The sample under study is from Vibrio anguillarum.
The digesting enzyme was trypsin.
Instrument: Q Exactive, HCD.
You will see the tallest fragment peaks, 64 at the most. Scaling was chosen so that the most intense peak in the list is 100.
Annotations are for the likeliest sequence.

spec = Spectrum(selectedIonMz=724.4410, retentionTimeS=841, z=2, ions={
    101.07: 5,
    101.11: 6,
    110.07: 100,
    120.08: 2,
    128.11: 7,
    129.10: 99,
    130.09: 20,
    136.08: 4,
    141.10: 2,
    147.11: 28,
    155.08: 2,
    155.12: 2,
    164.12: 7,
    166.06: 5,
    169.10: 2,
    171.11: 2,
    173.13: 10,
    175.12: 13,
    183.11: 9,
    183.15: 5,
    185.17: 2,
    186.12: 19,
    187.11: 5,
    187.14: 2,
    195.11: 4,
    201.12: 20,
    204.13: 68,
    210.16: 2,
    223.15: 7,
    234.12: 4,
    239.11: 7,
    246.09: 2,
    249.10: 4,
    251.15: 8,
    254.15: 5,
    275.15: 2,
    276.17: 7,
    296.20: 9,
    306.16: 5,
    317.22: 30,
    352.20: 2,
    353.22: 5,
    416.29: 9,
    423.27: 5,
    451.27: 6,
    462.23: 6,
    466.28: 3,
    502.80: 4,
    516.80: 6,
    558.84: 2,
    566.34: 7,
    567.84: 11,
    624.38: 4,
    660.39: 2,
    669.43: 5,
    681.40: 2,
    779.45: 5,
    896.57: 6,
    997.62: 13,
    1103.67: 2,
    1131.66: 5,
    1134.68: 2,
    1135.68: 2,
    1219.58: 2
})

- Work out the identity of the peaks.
  y1+ +K at 147.11; y2+ +G at 204.13; y3+ +I at 317.22; y4+ +V at 416.29; y7+ +PGV at 669.43; y9+ +AR at 896.57; y10+ +T at 997.62; y11+ +H at 1134.68; y11++ at 567.84; y12++ +I at 624.38; b2+ +VT at 201.12; b4+ +IH at 451.27; b7+ +TAR at 779.45; b10++ +PGV at 516.80; b11+ +V at 1131.66; b11++ at 566.34; y1-H2O+ at 129.10; y1-NH3+ at 130.09; y2-H2O+ at 186.12; y2-NH3+ at 187.11; y11-H2O++ at 558.84; b2-H2O+ at 183.11; b3-H2O+ at 296.20; a2+ at 173.13; a4+ at 423.27; a11+ at 1103.67; int. PG at 155.08; int. IG at 171.11; int. IH-CO at 223.15; int. HT at 239.11; int. IH at 251.15; int. PGV at 254.15; int. TIH at 352.20; int. PGVV at 353.22; Imm-K at 101.11; Imm-H at 110.07; y11+ 13C at 1135.68

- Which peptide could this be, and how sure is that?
  VTIHTARPGVVIGK
Match probability: 99%

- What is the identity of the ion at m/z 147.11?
  The identity of the m/z 147.11 peak is y1+: the last residue (K), charge 1+.